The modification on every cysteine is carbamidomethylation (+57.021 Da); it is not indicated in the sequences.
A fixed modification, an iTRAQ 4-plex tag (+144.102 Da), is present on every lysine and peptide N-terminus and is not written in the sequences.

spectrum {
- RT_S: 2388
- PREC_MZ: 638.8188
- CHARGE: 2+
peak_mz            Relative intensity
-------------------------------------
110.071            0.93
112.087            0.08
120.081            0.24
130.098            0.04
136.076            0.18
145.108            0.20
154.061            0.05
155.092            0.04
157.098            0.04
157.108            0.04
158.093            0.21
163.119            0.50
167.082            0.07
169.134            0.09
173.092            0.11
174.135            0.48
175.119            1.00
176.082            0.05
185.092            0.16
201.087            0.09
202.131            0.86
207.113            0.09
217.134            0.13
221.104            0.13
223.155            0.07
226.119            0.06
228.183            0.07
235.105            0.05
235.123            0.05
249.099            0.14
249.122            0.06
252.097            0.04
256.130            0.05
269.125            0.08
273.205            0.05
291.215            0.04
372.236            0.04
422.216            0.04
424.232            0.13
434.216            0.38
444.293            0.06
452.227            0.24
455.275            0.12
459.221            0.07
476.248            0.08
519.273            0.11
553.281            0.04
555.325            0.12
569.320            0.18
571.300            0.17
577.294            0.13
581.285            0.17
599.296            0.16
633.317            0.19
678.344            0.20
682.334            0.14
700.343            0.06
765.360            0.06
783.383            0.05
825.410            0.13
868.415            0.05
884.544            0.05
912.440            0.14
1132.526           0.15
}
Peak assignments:
mz,ion
112.087,imm(R-NH3)
120.081,imm(F)
136.076,imm(Y)
145.108,cleaved tag
157.108,y1-H2O+
158.093,y1-NH3+
173.092,internal-TA
174.135,a1+
175.119,y1+
201.087,internal-AE
202.131,b1+
249.122,internal-FT
424.232,a3+
434.216,b3-H2O+
452.227,b3+
459.221,y4-NH3+
476.248,y4+
571.300,a4+
577.294,y5+
581.285,b4-H2O+
599.296,b4+
678.344,y6+
682.334,b5-H2O+
700.343,b5+
783.383,b6-H2O+
825.410,y7+
912.440,y8+
Top hit: GYSFTTTAER
Reliability: 0.99
Other contenders: none
Modified residues: only the fixed ones | Share of listed intensity explained: 58% | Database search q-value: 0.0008 | Neutral mass: 1275.623 Da | Stretches of unproven order: T7-E9

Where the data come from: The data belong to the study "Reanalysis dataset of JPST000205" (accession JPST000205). Sample organism: Homo sapiens. Recorded for this sample: strain: HCT116; material: cells; health: colorectal cancer; itraq mix: metastatic clone (116, 117) vs non-metastatic parent clone (114, 115). The protein sample was treated with trypsin for digestion. Spectra were acquired on LTQ Orbitrap Velos.